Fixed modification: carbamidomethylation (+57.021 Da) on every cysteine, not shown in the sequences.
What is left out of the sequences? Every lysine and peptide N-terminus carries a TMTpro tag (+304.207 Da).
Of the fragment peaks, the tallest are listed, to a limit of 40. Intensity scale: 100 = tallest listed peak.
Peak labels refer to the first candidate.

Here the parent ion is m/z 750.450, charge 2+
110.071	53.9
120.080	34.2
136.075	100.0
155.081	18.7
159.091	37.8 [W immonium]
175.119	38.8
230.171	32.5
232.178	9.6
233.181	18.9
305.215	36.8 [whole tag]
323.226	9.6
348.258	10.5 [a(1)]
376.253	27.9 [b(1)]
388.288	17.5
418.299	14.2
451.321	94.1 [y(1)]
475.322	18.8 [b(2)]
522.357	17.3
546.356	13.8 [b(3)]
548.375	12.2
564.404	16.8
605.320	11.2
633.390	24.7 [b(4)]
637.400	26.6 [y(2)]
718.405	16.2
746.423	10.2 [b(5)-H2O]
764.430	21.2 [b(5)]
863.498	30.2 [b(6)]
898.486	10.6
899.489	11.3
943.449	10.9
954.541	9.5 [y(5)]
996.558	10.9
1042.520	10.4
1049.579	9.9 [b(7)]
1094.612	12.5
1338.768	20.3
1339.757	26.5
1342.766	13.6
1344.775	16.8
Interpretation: AVASMVWK (secure)
PTMs: only the fixed ones
Elemental formula: C57[13C]14H116N12[15N]4O16S
Bond coverage: 7 of 7
Protein: Mitochondrial intermediate peptidase (MIPEP, Q99797)
Taxon: Homo sapiens

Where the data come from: Sample origin: Homo sapiens. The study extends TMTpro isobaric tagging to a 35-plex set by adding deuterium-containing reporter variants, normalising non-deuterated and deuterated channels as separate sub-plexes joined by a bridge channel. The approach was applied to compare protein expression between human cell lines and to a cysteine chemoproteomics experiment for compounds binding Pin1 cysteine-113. Experimental condition: material: cells. Proteins were digested with trypsin. How were the ions fragmented? By HCD.